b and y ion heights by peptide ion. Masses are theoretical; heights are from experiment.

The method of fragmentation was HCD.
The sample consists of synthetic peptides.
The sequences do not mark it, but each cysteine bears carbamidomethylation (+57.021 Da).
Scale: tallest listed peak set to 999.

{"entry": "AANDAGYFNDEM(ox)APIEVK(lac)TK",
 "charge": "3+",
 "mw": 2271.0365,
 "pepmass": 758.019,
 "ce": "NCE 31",
 "data": {"143.081": [128, "b2"], "147.113": [429, "y1"], "248.160": [169, "y2"], "274.176": [51, "y4(2+)"], "372.151": [112, "b4"], "395.239": [19, "y6(2+)"], "443.188": [111, "b5"], "443.766": [402, "y7(2+)"], "448.277": [156, "y3"], "479.284": [114, "y8(2+)"], "547.345": [151, "y4"], "663.273": [94, "b7"], "674.837": [12, "y11(2+)"], "676.388": [344, "y5"], "731.858": [16, "y12(2+)"], "789.472": [199, "y6"], "805.393": [92, "y13(2+)"], "810.342": [92, "b8"], "886.524": [999, "y7"], "915.435": [577, "y15(2+)"], "924.385": [68, "b9"], "950.953": [5, "y16(2+)"], "957.562": [321, "y8"], "1039.412": [99, "b10"], "1063.473": [51, "b19(2+)"], "1065.488": [6, "y18(2+)"], "1104.597": [100, "y9"], "1168.454": [17, "b11"], "1233.640": [32, "y10"], "1386.527": [13, "b13"]}}

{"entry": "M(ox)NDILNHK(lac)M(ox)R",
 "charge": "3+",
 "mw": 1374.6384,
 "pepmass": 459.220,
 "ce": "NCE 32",
 "data": {"175.119": [999, "y1"], "261.639": [31, "y3(2+)"], "262.086": [173, "b2"], "322.154": [240, "y2"], "330.168": [915, "y4(2+)"], "377.113": [158, "b3"], "387.190": [665, "y5(2+)"], "443.732": [955, "y6(2+)"], "490.197": [119, "b4"], "500.274": [438, "y7(2+)"], "522.270": [575, "y3"], "557.787": [243, "y8(2+)"], "614.809": [209, "y9(2+)"], "659.329": [327, "y4"], "717.324": [56, "b6"], "773.372": [287, "y5"], "886.456": [114, "y6"]}}

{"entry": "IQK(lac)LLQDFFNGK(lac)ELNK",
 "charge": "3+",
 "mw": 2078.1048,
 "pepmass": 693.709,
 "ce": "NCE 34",
 "data": {"147.113": [251, "y1"], "242.150": [234, "b2"], "261.156": [611, "y2"], "374.240": [407, "y3"], "442.266": [999, "b3"], "503.282": [236, "y4"], "555.350": [672, "b4"], "668.434": [336, "b5"], "703.398": [123, "y5"], "760.420": [461, "y6"], "874.463": [606, "y7"], "911.520": [275, "b7"], "1021.531": [381, "y8"], "1283.627": [117, "y10"]}}

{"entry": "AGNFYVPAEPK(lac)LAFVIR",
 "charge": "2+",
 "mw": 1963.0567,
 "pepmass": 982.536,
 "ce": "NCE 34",
 "data": {"129.066": [9, "b2"], "175.119": [23, "y1"], "243.109": [74, "b3"], "288.203": [11, "y2"], "387.271": [9, "y3"], "390.177": [54, "b4"], "508.319": [24, "y8(2+)"], "534.340": [12, "y4"], "553.241": [32, "b5"], "605.377": [21, "y5"], "652.309": [20, "b6"], "656.885": [18, "y11(2+)"], "706.419": [11, "y12(2+)"], "718.461": [15, "y6"], "918.577": [5, "y7"], "1015.630": [233, "y8"], "1144.672": [28, "y9"], "1215.710": [35, "y10"], "1312.762": [999, "y11"], "1411.831": [122, "y12"], "1574.894": [48, "y13"]}}

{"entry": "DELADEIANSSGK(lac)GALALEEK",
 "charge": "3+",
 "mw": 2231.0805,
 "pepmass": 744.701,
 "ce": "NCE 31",
 "data": {"147.113": [144, "y1"], "203.103": [9, "y3(2+)"], "245.077": [999, "b2"], "276.155": [157, "y2"], "351.705": [4, "y6(2+)"], "358.161": [417, "b3"], "405.198": [144, "y3"], "415.735": [4, "y8(2+)"], "429.198": [285, "b4"], "515.793": [51, "y9(2+)"], "518.282": [274, "y4"], "544.225": [79, "b5"], "544.303": [15, "y10(2+)"], "587.819": [11, "y11(2+)"], "589.319": [282, "y5"], "673.268": [172, "b6"], "702.403": [292, "y6"], "723.875": [14, "y14(2+)"], "773.440": [140, "y7"], "780.417": [12, "y15(2+)"], "786.352": [71, "b7"], "830.462": [607, "y8"], "844.939": [8, "y16(2+)"], "857.389": [38, "b8"], "857.910": [6, "b17(2+)"], "914.452": [27, "b18(2+)"], "971.432": [4, "b9"], "978.973": [8, "b19(2+)"], "994.513": [8, "y19(2+)"], "1030.578": [65, "y9"], "1043.495": [4, "b20(2+)"], "1058.464": [33, "b10"], "1087.599": [169, "y10"], "1174.631": [73, "y11"], "1261.663": [77, "y12"], "1375.706": [55, "y13"], "1446.743": [33, "y14"]}}